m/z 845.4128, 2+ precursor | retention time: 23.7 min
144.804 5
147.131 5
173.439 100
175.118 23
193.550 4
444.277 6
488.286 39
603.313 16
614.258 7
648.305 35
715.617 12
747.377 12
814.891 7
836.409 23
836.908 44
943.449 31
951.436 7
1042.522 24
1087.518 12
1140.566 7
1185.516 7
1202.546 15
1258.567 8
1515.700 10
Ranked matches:
#1 QFRTDVPAGDDALER (confidence 90%)
PTMs: none; Formula: C71H112N22O26; Monoisotopic mass: 1688.8118 Da; Error: -0.5 ppm; Bonds covered: 6 of 14; Source protein: (R)-2-hydroxyisocaproyl-CoA dehydratase beta subunit (hadC, Q5U923); Protein positions: 266-280; Organism: Clostridioides difficile; Residues the ladder does not order: Q1-R3, T4-D5, P7-D10, A12-E14
Ions assigned:
144.804 5 ?
147.131 5 ?
173.439 100 ?
175.118 23 y1
193.550 4 ?
444.277 6 ?
488.286 39 y4
603.313 16 y5
614.258 7 ?
648.305 35 b5
715.617 12 ?
747.377 12 b6
814.891 7 ?
836.409 23 parent-H2O(2+)
836.908 44 parent-NH3(2+)
943.449 31 y9
951.436 7 ?
1042.522 24 y10
1087.518 12 b10
1140.566 7 ?
1185.516 7 b11-NH3
1202.546 15 b11
1258.567 8 y12
1515.700 10 b14

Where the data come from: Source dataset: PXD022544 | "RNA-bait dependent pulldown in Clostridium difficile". This one is from Clostridioides difficile 630. Sample details: strain: 630; material: cell lysate; extract: RNA-bait pull-down eluate (streptavidin beads). The protein sample was treated with trypsin for digestion. Mass spectrometer: Orbitrap Fusion. Fragmentation method: HCD.